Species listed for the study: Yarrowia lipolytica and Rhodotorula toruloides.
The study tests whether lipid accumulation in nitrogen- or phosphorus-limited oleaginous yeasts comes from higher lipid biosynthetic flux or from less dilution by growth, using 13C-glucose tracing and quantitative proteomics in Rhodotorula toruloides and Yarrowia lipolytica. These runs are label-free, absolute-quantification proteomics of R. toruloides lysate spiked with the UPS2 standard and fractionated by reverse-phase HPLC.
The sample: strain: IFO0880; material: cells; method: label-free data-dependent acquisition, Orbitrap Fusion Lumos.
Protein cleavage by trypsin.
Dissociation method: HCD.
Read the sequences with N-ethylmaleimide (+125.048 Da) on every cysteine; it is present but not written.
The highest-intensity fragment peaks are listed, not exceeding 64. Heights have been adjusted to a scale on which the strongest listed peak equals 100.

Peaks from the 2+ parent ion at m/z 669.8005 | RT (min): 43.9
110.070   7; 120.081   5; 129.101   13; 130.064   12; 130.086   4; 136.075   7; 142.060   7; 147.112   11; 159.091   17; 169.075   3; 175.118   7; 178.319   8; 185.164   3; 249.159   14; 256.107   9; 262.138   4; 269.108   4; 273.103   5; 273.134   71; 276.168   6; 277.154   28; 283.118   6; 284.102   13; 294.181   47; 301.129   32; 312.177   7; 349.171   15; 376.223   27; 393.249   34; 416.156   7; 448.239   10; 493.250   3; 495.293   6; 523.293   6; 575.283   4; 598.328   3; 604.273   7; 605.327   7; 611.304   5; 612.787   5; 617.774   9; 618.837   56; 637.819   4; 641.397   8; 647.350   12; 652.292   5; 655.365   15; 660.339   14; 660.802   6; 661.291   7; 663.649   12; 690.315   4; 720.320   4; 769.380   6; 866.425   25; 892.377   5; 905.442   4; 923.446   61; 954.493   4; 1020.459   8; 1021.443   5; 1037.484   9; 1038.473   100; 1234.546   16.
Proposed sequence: NWN[+0.9840]GPTGYVSDK - very high, 99%
Monoisotopic mass: 1337.5888 Da | Precursor error: -1.8 ppm | Bonds covered: 9 of 11 | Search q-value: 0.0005 | Residues the ladder does not order: N1-W2, T6-G7
Fragment matches: y1 +K (147.112), y2 +D (262.138), y3 +S (349.171), y4 +V (448.239), y5 +Y (611.304), y7 +TG (769.380), y8 +P (866.425), y9 +G (923.446), y10 +N[+0.9840] (1038.473), b2 +NW (301.129), b3 +N[+0.9840] (416.156), y1-H2O (129.101), y1-NH3 (130.086), y9-H2O (905.442), y10-H2O (1020.459), y10-NH3 (1021.443), b2-H2O (283.118), b2-NH3 (284.102), a2 (273.134), precursor-H2O^2+ (660.802), precursor-NH3^2+ (661.291), imm. Y (136.075), imm. W (159.091)